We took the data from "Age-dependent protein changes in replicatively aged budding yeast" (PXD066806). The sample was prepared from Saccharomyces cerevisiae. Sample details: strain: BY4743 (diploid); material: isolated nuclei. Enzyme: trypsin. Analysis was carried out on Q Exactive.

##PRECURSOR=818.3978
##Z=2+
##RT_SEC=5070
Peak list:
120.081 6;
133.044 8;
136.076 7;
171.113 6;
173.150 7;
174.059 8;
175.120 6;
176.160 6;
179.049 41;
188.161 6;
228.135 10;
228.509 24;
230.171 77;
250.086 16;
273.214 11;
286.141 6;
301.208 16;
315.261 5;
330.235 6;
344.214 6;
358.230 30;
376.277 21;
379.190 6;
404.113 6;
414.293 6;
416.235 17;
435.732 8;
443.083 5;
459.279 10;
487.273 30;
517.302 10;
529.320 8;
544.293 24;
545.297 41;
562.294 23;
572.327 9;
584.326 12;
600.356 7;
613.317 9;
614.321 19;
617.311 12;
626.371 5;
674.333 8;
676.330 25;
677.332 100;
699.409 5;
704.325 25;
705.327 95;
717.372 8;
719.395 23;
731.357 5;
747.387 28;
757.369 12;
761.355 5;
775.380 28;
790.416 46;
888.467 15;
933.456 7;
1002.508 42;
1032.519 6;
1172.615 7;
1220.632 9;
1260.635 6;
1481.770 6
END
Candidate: (+229.16)-NGTDGTLNVAVDAC(+57.02)
Probability correct: 0.99
Mods: a TMT 6/10/11-plex tag on the N-terminus and carbamidomethylation on C14
Formula: C63[13C]4H111N18[15N]O26S
Error: +2.3 ppm
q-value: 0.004
Source protein: Phospho-2-dehydro-3-deoxyheptonate aldolase, tyrosine-inhibited (ARO4, P32449)
Location: 202-215
Taxon: Saccharomyces cerevisiae
Residues whose order the peaks leave open: G2-D4, V9-A10, V11-D12
Interpreted peaks: 133.044 is immonium C(cam); 179.049 is y1; 230.171 is cleaved tag; 250.086 is y2; 344.214 is b1; 617.311 is b4; 674.333 is b5; 747.387 is a6; 757.369 is b6-H2O; 775.380 is b6; 888.467 is b7; 1002.508 is b8; 1172.615 is b10